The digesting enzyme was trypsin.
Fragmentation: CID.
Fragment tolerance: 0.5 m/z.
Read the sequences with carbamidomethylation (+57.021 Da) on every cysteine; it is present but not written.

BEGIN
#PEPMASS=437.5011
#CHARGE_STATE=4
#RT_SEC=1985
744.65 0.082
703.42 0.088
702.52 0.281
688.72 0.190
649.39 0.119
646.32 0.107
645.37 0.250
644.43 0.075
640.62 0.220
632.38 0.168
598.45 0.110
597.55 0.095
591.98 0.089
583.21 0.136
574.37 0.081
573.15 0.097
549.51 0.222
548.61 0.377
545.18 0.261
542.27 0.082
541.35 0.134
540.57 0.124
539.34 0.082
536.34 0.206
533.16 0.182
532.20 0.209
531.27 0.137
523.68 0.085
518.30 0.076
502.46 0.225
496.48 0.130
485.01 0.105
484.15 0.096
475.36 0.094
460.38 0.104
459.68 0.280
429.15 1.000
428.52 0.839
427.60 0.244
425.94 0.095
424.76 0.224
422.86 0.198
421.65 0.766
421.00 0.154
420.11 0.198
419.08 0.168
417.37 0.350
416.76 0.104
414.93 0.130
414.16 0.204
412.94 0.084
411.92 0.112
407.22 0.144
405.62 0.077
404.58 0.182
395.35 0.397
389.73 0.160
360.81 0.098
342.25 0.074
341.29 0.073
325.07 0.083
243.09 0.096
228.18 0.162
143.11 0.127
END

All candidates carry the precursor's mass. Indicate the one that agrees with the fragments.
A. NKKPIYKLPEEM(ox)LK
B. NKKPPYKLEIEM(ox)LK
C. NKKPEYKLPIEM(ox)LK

B, that is, NKKPPYKLEIEM(ox)LK. The b and y ions that match come to 14 for A, 20 for B and 16 for C.

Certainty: firm
Peak labels: 407.22 (y3) | 536.34 (y4) | 649.39 (y5) | 591.98 (y9^2) | 395.35 (y9^3) | 640.62 (y10^2) | 429.15 (b7^2) | 518.30 (y4-H2O)